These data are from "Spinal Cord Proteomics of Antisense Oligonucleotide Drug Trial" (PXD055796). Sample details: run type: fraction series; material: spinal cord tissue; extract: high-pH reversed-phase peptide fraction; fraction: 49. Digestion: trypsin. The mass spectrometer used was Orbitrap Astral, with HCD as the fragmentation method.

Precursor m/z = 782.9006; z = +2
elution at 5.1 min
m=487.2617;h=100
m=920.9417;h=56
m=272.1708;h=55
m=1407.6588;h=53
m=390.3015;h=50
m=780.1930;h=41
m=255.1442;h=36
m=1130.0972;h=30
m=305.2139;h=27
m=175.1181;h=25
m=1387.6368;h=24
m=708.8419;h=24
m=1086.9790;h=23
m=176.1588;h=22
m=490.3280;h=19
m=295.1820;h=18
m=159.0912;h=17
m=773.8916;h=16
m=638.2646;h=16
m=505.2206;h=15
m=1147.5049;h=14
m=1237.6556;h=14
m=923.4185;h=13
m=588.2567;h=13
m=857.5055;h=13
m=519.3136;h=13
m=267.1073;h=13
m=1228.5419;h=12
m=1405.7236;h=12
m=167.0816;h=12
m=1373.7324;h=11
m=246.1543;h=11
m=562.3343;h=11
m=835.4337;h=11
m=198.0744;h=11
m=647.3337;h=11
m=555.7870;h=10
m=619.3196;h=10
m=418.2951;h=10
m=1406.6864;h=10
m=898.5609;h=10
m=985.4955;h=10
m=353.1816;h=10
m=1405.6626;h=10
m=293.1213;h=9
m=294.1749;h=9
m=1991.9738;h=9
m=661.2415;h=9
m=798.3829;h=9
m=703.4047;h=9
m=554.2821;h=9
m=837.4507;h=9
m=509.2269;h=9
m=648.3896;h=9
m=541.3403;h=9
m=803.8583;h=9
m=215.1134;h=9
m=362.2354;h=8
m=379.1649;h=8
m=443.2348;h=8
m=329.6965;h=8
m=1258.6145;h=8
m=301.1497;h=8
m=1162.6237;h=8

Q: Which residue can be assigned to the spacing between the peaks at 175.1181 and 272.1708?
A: With a residue mass of 97.0528, proline (P) matches the gap of 97.0527.

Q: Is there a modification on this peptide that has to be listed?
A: Yep: a TMTpro tag on the N-terminus.

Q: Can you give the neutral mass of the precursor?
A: Subtract 1.00728 from the m/z and multiply the result by 2: 1563.787 Da.

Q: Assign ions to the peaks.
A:
- y1+ +R, 175.1181
- y2+ +P, 272.1708
- y4+ +TN, 487.2617
- y9+, 1147.5049
- b1+ +[+304.2071]-I, 418.2951
- b3+ +TE, 648.3896
- y2-NH3+, 255.1442
- a1+, 390.3015
- parent-H2O++, 773.8916
- Imm-W, 159.0912
- whole tag, 305.2139

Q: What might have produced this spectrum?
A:
#1 [+304.2071]-ITEEWDTNPR | 0.99

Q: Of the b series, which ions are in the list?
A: b1 and b3.